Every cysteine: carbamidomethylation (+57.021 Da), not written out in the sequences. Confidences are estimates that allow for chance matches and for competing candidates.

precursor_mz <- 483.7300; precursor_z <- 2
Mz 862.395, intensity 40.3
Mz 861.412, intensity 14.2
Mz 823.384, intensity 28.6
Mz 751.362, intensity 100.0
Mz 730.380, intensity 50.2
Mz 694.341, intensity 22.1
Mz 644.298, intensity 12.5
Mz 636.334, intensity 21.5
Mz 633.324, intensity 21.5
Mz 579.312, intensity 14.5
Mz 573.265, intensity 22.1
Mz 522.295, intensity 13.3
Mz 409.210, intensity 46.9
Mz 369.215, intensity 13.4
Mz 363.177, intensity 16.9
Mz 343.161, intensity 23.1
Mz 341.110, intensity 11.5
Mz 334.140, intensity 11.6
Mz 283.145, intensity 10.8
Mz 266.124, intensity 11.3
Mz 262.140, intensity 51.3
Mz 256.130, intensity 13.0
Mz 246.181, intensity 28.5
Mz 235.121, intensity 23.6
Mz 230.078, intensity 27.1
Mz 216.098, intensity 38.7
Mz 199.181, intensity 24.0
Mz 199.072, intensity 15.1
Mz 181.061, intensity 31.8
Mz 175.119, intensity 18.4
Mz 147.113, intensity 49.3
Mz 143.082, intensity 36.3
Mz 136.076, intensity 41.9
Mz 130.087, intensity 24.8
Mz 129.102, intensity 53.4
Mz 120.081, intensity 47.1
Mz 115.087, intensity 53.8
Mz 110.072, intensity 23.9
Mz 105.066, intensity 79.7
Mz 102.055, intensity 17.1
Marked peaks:
- 147.113: y(1) +K
- 262.140: y(2) +D
- 409.210: y(3) +F
- 522.295: y(4) +L
- 636.334: y(5) +N
- 751.362: y(6) +D
- 216.098: b(2) +SQ
- 129.102: y(1)-H2O
- 130.087: y(1)-NH3
- 861.412: y(7)-H2O
- 862.395: y(7)-NH3
- 199.072: b(2)-NH3
- 343.161: DNL internal
- 120.081: F immonium
Best candidate: SQDNLFDK (confident)
PTMs: none
Formula: C41H63N11O16
Theoretical neutral mass: 965.4454 Da
Cleavages seen: 6 of 7
Source protein: Microtubule-associated protein (Tb11.01.3805, Q382Y3)
Residues: 36-43
Order not shown by the fragments: S1-Q2

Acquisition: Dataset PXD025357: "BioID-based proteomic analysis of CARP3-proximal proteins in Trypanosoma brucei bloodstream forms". Sample: Trypanosoma brucei. The sample: material: cells; time: bloodstream form. The peptides result from digestion with trypsin. Instrument of acquisition: Q Exactive. Fragment m/z values are singly charged equivalents where a charge could be assigned, and as recorded otherwise.